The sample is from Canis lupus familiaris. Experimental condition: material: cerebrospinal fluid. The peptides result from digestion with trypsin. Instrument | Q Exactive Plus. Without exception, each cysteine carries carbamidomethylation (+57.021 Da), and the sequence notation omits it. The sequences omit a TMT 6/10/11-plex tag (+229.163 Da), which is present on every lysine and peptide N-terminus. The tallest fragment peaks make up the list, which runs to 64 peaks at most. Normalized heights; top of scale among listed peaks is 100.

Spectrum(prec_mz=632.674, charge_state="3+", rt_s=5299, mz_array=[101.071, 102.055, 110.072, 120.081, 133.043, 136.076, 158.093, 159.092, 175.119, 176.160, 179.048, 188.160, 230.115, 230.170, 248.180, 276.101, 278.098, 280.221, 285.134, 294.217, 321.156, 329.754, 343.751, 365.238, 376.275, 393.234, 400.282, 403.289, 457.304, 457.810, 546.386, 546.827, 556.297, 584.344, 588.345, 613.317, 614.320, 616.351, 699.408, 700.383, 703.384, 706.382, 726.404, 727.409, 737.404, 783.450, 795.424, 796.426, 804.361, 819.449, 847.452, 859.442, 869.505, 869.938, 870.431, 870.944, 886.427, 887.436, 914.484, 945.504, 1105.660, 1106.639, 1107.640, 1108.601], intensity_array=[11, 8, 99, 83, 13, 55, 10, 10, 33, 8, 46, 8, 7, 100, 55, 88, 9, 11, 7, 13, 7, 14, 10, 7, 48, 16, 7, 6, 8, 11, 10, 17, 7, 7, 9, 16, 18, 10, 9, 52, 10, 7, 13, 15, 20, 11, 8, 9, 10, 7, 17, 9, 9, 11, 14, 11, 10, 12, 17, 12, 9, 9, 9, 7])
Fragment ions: 175.119 y1 | 804.361 y6 | 294.217 b1^2 | 343.751 b2^2 | 546.827 b6^2 | 706.382 b9^2 | 158.093 y1-NH3 | 321.156 y2-NH3 | 120.081 F immonium | 136.076 Y immonium | 230.170 tag ion
Putative IDs: {"KVFSGDGN[Deamidated]FFYR": "35%", "another sequence or form": "65%"}